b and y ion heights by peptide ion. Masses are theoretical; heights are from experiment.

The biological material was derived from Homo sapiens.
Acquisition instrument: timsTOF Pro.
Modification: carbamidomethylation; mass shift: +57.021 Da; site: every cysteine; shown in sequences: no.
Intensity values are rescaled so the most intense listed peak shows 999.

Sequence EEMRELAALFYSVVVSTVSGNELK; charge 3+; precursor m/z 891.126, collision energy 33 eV
mz 647.336 intensity 999 "y6"
mz 847.452 intensity 330 "y8"
mz 1033.552 intensity 299 "y10"
mz 1132.621 intensity 844 "y11"
mz 1190.587 intensity 299 "b10"

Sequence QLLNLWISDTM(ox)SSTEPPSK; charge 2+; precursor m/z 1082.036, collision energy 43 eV
mz 428.250 intensity 563 "y4"
mz 469.277 intensity 265 "b4"
mz 582.361 intensity 675 "b5"
mz 768.440 intensity 999 "b6"
mz 881.524 intensity 555 "b7"
mz 1282.547 intensity 171 "y12"
mz 1395.631 intensity 376 "y13"

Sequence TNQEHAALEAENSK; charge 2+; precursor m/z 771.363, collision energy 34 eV
mz 473.199 intensity 589 "b4"
mz 477.230 intensity 683 "y4"
mz 548.267 intensity 367 "y5"
mz 610.258 intensity 999 "b5"
mz 677.310 intensity 431 "y6"
mz 681.295 intensity 323 "b6"
mz 752.332 intensity 446 "b7"
mz 790.394 intensity 532 "y7"
mz 861.431 intensity 625 "y8"
mz 994.459 intensity 899 "b9"
mz 1065.496 intensity 302 "b10"
mz 1069.527 intensity 388 "y10"
mz 1194.539 intensity 151 "b11"

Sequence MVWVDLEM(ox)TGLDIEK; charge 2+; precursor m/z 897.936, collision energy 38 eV
mz 276.155 intensity 381 "y2"
mz 389.239 intensity 472 "y3"
mz 417.195 intensity 999 "b3"
mz 504.266 intensity 272 "y4"
mz 516.264 intensity 369 "b4"
mz 617.350 intensity 394 "y5"
mz 631.291 intensity 448 "b5"
mz 674.372 intensity 642 "y6"
mz 744.375 intensity 720 "b6"
mz 775.420 intensity 787 "y7"
mz 873.417 intensity 363 "b7"
mz 922.455 intensity 157 "y8"
mz 1020.453 intensity 73 "b8"
mz 1051.498 intensity 369 "y9"
mz 1164.582 intensity 690 "y10"
mz 1279.609 intensity 297 "y11"
mz 1378.677 intensity 623 "y12"

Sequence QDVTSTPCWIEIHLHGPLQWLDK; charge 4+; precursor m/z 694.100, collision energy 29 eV
mz 262.140 intensity 596 "y2"
mz 444.209 intensity 680 "b4"
mz 632.289 intensity 999 "b6"
mz 802.446 intensity 294 "y6"
mz 849.970 intensity 126 "y14^2+"
mz 943.010 intensity 92 "y15^2+"

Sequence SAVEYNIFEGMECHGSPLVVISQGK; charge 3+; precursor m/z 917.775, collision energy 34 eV
mz 258.145 intensity 506 "b3"
mz 387.187 intensity 472 "b4"
mz 419.225 intensity 635 "y4"
mz 470.795 intensity 999 "y9^2+"
mz 532.309 intensity 290 "y5"
mz 550.251 intensity 432 "b5"
mz 631.377 intensity 344 "y6"
mz 664.294 intensity 533 "b6"
mz 691.366 intensity 695 "y13^2+"
mz 730.446 intensity 851 "y7"
mz 755.888 intensity 560 "y14^2+"
mz 777.378 intensity 230 "b7"
mz 821.408 intensity 338 "y15^2+"
mz 849.919 intensity 965 "y16^2+"
mz 906.372 intensity 668 "b16^2+"
mz 914.440 intensity 648 "y17^2+"
mz 924.446 intensity 189 "b8"
mz 987.974 intensity 810 "y18^2+"
mz 1044.516 intensity 722 "y19^2+"
mz 1053.489 intensity 776 "b9"
mz 1084.636 intensity 74 "y11"
mz 1101.538 intensity 533 "y20^2+"
mz 1183.069 intensity 520 "y21^2+"
mz 1247.591 intensity 709 "y22^2+"
mz 1297.125 intensity 324 "y23^2+"